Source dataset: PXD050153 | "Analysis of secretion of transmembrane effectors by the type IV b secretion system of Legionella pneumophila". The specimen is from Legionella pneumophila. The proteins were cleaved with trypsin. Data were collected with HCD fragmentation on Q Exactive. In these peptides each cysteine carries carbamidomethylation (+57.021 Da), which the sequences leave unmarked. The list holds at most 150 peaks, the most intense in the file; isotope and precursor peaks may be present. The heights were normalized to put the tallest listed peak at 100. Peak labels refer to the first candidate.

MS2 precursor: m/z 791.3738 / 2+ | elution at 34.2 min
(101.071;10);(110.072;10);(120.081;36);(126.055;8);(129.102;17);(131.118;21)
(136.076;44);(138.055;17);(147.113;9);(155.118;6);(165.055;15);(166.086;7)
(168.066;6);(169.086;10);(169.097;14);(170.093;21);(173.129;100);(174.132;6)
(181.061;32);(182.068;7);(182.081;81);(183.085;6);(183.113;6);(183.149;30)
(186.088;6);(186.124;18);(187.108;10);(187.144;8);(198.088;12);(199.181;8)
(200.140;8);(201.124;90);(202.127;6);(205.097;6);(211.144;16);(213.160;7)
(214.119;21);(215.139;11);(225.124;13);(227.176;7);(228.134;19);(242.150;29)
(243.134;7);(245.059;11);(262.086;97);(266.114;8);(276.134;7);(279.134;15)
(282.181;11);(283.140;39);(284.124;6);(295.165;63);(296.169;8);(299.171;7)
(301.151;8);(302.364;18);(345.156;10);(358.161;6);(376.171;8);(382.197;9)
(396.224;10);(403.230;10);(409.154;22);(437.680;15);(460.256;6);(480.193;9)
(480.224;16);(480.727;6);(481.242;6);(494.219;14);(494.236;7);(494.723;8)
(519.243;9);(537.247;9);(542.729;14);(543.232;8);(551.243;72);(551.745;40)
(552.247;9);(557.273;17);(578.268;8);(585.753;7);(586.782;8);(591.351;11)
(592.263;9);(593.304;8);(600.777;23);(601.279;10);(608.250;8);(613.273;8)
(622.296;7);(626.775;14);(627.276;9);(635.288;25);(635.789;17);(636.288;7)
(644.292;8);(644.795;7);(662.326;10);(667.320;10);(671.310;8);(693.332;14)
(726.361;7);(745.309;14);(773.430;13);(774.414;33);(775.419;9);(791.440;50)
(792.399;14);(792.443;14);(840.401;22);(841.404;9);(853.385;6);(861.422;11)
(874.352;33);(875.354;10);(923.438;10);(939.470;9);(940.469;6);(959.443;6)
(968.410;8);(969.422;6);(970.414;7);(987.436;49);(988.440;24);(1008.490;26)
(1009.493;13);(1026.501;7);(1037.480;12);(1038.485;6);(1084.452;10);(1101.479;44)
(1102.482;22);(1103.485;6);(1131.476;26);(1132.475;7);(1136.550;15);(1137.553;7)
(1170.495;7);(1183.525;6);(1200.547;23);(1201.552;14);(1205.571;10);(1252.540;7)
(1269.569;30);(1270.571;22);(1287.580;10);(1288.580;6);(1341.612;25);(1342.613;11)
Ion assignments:
  182.081 y1 +Y
  295.165 y2 +L
  382.197 y3 +S
  262.086 b2 +NM[+15.9949]
  409.154 b3 +F
  480.193 b4 +A
  608.250 b5 +Q
  745.309 b6 +H
  874.352 b7 +E
  437.680 b7^2+
  987.436 b8 +L
  494.219 b8^2+
  1101.479 b9 +N
  551.243 b9^2+
  1200.547 b10 +V
  600.777 b10^2+
  1287.580 b11 +S
  644.292 b11^2+
  198.088 b2-64
  245.059 b2-17
  345.156 b3-64
  923.438 b8-64
  970.414 b8-17
  1037.480 b9-64
  1084.452 b9-17
  542.729 b9-17^2+
  1136.550 b10-64
  1183.525 b10-17
  592.263 b10-17^2+
  1269.569 b11-18
  635.288 b11-18^2+
  959.443 a8
  169.097 internal VS-18
  173.129 internal SL-28
  183.113 internal SL-18
  186.124 internal NV-28
  187.108 internal VS
  200.140 internal LN-28
  201.124 internal SL
  214.119 internal NV
  215.139 internal EL-28
  225.124 internal EL-18
  228.134 internal LN
  243.134 internal EL
  283.140 internal NVS-18
  301.151 internal NVS
  494.236 internal HELN
  101.071 Q immonium
  110.072 H immonium
  120.081 F immonium
  136.076 Y immonium
  174.132 internal SL-28 isotope
  183.085 y1 isotope
  202.127 internal SL isotope
  296.169 y2 isotope
  494.723 b8^2+ isotope
  543.232 b9-17^2+ isotope
  551.745 b9^2+ isotope
  552.247 b9^2+ 2nd isotope
  601.279 b10^2+ isotope
  635.789 b11-18^2+ isotope
  636.288 b11-18^2+ 2nd isotope
  644.795 b11^2+ isotope
  875.354 b7 isotope
  988.440 b8 isotope
  1038.485 b9-64 isotope
  1102.482 b9 isotope
  1103.485 b9 2nd isotope
  1137.553 b10-64 isotope
  1201.552 b10 isotope
  1270.571 b11-18 isotope
  1288.580 b11 isotope
Call: NM[+15.9949]FAQHELNVSLY 0.99
PTMs: oxidation on M2
Molecular formula: C70H104N18O22S
Mass error: +2.3 ppm
Explained intensity: 61%
Bonds covered: 11 of 12
Precursor neutral mass: 1580.733 Da
Cleavage: one end was not made by the enzyme
Order taken from the database: N1-M2